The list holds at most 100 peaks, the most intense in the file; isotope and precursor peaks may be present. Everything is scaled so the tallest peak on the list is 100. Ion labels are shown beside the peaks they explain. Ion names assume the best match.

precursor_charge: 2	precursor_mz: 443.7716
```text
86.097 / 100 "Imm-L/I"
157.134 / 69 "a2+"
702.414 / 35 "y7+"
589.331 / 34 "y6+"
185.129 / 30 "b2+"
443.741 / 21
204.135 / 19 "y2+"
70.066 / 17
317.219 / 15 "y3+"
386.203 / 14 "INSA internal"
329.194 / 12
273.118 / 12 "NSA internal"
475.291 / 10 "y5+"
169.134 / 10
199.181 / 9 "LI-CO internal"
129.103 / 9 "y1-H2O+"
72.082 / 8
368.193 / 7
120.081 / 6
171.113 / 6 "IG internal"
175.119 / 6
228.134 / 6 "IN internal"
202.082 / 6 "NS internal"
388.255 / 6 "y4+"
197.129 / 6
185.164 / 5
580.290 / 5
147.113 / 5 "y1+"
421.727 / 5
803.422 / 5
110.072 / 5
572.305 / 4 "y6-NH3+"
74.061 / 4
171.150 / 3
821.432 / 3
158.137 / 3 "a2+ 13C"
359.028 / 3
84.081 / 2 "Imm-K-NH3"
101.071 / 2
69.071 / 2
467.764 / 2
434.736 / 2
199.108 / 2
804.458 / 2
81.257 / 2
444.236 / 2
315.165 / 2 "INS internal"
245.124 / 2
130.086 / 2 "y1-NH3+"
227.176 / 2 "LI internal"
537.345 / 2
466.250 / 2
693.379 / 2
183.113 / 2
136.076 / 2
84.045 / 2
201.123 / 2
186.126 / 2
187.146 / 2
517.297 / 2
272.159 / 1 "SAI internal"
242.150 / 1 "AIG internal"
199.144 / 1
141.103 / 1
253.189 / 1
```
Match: ALINSAIGK (confident, 99%)
Mods: none; Molecular formula: C39H71N11O12; Precursor mass error: +0.3 ppm; Matched intensity: 70%; Backbone bonds with an ion: 7 of 8; Precursor neutral mass: 885.529 Da

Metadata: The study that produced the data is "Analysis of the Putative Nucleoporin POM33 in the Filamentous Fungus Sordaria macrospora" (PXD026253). This sample is of Sordaria macrospora origin. The sample: material: mycelium; medium: biomalt maize medium (BMM), liquid; time: 3 days growth; extract: anti-TagRFP-T pulldown, in-gel tryptic digest. The peptides result from digestion with trypsin. Acquisition was done on Q Exactive HF. These are deconvoluted peaks, so an ion of higher charge, the precursor included, can appear at its 1+ m/z.